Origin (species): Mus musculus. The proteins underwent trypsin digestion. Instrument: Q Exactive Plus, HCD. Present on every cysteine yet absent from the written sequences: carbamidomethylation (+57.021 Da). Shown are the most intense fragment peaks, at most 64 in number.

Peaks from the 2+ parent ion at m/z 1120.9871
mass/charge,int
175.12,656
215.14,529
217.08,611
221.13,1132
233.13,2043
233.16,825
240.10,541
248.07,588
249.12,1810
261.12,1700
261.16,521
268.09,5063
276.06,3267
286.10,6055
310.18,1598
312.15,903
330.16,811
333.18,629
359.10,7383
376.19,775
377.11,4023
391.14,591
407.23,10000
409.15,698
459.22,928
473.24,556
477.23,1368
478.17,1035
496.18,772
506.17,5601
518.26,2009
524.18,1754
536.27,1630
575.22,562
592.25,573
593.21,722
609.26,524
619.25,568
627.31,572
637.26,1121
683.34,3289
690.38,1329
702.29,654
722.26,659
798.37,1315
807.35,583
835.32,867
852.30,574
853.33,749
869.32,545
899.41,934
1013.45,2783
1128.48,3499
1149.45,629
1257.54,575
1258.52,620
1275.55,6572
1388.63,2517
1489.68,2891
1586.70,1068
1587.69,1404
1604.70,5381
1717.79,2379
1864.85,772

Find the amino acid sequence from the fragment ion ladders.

Taking the precursor at m/z 1120.9871 with its charge of 2+, we get a neutral mass of 2239.960 Da.

Reading the y ions from the C-terminus, with water plus a proton (19.018) as the start:
y2 310.18: +291.16 = a gap that could be K + Y
y3 407.23: +97.05 = P
y4 536.27: +129.04 = E
y5 683.34: +147.07 = F
y6 798.37: +115.03 = D
y7 899.41: +101.04 = T
y8 1013.45: +114.04 = N
y9 1128.48: +115.03 = D
y10 1275.55: +147.07 = F
y11 1388.63: +113.08 = L/I
y12 1489.68: +101.05 = T
y13 1604.70: +115.02 = D
y14 1717.79: +113.09 = L/I
y15 1864.85: +147.06 = F
Delta (MH+ - last y): 376.12 = residues not identified by this step

b-ion series, N-terminus onward, starting at 1.007 (a proton):
b2 276.06: +275.05 = a gap that could be C(+57.02) + D
b3 377.11: +101.05 = T
b4 524.18: +147.07 = F
b5 637.26: +113.08 = L/I

Together the steps give [275.05]TFLDTLFDNTDFEP[291.16], with each open stretch written as its mass. L = Leu or Ile.

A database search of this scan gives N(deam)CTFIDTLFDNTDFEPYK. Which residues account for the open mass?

N(deam)C(cam) weighs 275.058, for the gap of 275.05.
YK weighs 291.158, for the gap of 291.16.
Whole peptide: calculated 2239.962 Da, measured 2239.960.

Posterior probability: 99%
Marked peaks: 215.14 [int. TL], 217.08 [int. DT], 221.13 [int. TF-CO], 233.13 [int. PY-CO], 233.16 [int. FI-CO], 248.07 [a2], 249.12 [int. TF], 261.12 [int. PY], 261.16 [int. FI], 276.06 [b2], 310.18 [y2], 312.15 [int. IDT-H2O], 330.16 [int. IDT], 359.10 [b3-H2O], 376.19 [int. FID], 377.11 [b3], 391.14 [int. CTF-H2O], 407.23 [y3], 409.15 [int. CTF], 477.23 [int. TFID], 496.18 [a4], 506.17 [b4-H2O], 518.26 [y4-H2O], 524.18 [b4], 536.27 [y4], 619.25 [b5-H2O], 637.26 [b5], 683.34 [y5], 798.37 [y6], 835.32 [b7-H2O], 899.41 [y7], 1013.45 [y8], 1128.48 [y9], 1257.54 [y10-H2O], 1258.52 [y10-NH3], 1275.55 [y10], 1388.63 [y11], 1489.68 [y12], 1586.70 [y13-H2O], 1587.69 [y13-NH3], 1604.70 [y13], 1717.79 [y14], 1864.85 [y15]